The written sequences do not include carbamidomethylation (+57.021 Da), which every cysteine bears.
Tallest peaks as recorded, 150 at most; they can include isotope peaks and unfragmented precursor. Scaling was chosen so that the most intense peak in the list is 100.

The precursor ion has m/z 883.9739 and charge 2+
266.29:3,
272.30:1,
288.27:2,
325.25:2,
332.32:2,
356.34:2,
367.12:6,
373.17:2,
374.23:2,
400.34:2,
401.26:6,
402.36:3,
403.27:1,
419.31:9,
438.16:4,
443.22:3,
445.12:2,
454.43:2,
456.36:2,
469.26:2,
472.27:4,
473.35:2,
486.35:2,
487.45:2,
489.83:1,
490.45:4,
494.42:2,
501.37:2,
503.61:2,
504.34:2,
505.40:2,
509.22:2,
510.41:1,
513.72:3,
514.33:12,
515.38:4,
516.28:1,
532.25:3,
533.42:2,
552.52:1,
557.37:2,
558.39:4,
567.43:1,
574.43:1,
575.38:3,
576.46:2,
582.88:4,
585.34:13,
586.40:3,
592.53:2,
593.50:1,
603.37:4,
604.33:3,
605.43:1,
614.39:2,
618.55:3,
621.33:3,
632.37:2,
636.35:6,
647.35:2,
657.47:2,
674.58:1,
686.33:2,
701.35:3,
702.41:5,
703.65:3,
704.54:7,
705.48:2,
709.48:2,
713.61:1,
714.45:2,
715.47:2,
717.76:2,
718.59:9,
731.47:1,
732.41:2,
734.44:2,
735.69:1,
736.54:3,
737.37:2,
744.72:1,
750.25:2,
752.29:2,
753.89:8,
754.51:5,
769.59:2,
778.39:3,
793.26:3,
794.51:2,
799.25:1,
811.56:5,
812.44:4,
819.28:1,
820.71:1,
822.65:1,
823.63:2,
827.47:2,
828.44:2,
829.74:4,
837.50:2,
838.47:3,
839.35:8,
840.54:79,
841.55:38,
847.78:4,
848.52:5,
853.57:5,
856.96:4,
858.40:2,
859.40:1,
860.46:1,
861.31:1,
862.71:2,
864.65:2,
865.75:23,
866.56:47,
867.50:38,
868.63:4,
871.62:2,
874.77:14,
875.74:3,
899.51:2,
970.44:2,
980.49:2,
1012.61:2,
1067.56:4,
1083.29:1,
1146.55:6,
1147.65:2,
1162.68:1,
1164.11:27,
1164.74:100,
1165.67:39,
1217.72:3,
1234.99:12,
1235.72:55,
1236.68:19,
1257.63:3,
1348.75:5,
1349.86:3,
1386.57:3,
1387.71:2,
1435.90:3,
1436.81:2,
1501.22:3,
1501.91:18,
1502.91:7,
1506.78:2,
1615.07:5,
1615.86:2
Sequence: IFASIAPSIYGHEDIK[Label:13C(6)] (prob. 99%)
PTMs: a heavy SILAC label on K16 | Elemental formula: C76[13C]6H125N19O24 | Share of listed intensity explained: 42% | Cleavages seen: 12 of 15 | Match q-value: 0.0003 | Protein match: DNA replication licensing factor MCM2 (Mcm2, P97310) | Position in protein: 477-492 | Protein's organism: Mus musculus | Order taken from the database: I1-F2, I9-Y10, E13-D14
Ion assignments: y2 +IK[Label:13C(6)] 266.29; y5 +HED 647.35; y6 +G 704.54; y8 +IY 980.49; y9 +S 1067.56; y10 +P 1164.74; y11 +A 1235.72; y12 +I 1348.75; y13 +S 1435.90; y13^2 718.59; y14 +A 1506.78; y14^2 753.89; b4 419.31; b5 +I 532.25; b6 +A 603.37; b12 1257.63; b14 +ED 1501.91; b15 +I 1615.07; y11-18 1217.72; b4-18 401.26; b5-18 514.33; b6-18 585.34; b8-18 769.59; a5 504.34; a6 575.38; prec-18^2 874.77; b5-18 isotope 515.38; b6-18 isotope 586.40; y6 isotope 705.48; y10 isotope 1165.67; y11 isotope 1236.68; y12 isotope 1349.86; y13 isotope 1436.81; b14 isotope 1502.91

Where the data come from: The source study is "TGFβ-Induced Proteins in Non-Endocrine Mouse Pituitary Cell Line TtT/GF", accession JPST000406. The sample derives from Mus musculus. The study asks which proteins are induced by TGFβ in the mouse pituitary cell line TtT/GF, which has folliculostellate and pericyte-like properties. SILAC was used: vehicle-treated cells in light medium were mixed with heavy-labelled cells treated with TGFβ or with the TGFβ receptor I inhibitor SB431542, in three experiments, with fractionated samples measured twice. The sample: strain: TtT/GF; material: cultured cells; silac mix: vehicle (light) and SB431542 TGFβ receptor I inhibitor (heavy); fraction: fraction 9. The protease used was trypsin. Which instrument? LTQ Orbitrap. Low-resolution MS/MS; allow 0.5 m/z on fragment masses.